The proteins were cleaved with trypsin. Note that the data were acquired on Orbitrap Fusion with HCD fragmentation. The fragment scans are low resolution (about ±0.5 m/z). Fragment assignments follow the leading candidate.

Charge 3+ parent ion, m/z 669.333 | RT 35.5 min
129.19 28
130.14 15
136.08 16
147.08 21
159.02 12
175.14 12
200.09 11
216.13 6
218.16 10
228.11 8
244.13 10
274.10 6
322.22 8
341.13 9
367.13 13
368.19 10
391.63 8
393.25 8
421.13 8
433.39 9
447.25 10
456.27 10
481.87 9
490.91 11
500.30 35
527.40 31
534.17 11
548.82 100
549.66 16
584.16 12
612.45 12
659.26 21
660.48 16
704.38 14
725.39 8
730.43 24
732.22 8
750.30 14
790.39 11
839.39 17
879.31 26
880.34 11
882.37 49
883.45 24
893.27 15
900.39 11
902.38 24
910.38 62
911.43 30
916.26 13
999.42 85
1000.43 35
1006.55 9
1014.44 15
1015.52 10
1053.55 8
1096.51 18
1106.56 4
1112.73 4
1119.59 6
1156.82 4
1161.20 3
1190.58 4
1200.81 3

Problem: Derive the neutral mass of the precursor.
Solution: 2004.977 Da, which is the difference m/z − 1.00728 multiplied by 3.

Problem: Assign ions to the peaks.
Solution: [(175.14, "y1"), (274.10, "y2"), (659.26, "y6"), (730.43, "y7"), (902.38, "y9"), (999.42, "y10"), (500.30, "y10²⁺"), (1096.51, "y11"), (548.82, "y11²⁺"), (584.16, "y12²⁺"), (882.37, "y17²⁺"), (244.13, "b2"), (725.39, "b6"), (839.39, "b7"), (910.38, "b8"), (916.26, "b18²⁺"), (216.13, "a2"), (159.02, "immonium W"), (911.43, "b8 M+1"), (1000.43, "y10 M+1")]

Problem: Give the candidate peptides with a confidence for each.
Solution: GWLRDPNAPPGDAGEQAVR, secure

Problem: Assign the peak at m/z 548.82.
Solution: At m/z 548.82: y11²⁺, corresponding to the last 11 residues (PPGDAGEQAVR), charge 2+.

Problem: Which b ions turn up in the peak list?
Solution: b2, b6, b7, b8 and b18.

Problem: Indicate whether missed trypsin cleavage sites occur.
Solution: 1 missed, following R4.

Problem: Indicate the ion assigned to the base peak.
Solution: Identity of m/z 548.82: y11²⁺ - the last 11 residues (PPGDAGEQAVR), charge 2+.